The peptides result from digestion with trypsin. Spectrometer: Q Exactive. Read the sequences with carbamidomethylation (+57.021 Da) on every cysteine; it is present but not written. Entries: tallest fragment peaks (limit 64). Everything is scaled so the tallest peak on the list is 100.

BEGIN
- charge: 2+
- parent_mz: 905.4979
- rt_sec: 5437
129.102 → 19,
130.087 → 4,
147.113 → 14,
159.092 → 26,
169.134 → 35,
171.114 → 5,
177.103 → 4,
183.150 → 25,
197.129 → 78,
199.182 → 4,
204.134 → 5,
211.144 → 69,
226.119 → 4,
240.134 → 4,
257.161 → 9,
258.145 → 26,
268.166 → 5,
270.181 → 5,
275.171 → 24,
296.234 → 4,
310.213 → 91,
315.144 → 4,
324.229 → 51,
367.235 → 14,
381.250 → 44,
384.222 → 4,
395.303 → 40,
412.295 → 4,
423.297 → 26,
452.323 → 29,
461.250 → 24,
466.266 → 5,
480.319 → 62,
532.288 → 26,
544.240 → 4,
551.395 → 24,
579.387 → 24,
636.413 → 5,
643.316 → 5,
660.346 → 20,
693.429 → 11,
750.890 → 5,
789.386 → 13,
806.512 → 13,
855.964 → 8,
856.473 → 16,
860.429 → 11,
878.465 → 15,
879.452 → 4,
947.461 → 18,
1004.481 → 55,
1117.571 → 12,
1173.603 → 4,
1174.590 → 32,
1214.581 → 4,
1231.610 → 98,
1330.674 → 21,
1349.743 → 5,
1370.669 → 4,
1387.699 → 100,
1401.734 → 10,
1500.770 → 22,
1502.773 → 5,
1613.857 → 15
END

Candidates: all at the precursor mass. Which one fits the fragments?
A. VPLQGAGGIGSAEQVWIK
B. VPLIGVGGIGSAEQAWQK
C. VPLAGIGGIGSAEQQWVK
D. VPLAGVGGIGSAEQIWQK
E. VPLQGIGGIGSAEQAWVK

B
Compare the matched b and y ions: 7 for A, 27 for B, 8 for C, 11 for D and 7 for E.

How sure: 99%
Peak annotations: {"129.102": "y1-H2O", "130.087": "y1-NH3", "147.113": "y1", "159.092": "W immonium", "169.134": "a2", "171.114": "internal-IG", "183.150": "internal-PL-CO", "197.129": "b2", "211.144": "internal-PL", "257.161": "y2-H2O", "258.145": "y2-NH3", "270.181": "internal-IGV", "275.171": "y2", "310.213": "b3", "315.144": "internal-WQ", "324.229": "internal-PLI", "381.250": "internal-PLIG", "395.303": "a4", "423.297": "b4", "452.323": "a5", "461.250": "y3", "480.319": "b5", "532.288": "y4", "551.395": "a6", "579.387": "b6", "636.413": "b7", "643.316": "y5-NH3", "660.346": "y5", "693.429": "b8", "750.890": "y15 2+", "789.386": "y6", "806.512": "b9", "855.964": "y17 2+", "856.473": "y17 2+ isotope", "860.429": "y7", "947.461": "y8", "1004.481": "y9", "1117.571": "y10", "1174.590": "y11", "1214.581": "y12-NH3", "1231.610": "y12", "1330.674": "y13", "1349.743": "b15", "1370.669": "y14-NH3", "1387.699": "y14", "1500.770": "y15", "1613.857": "y16"}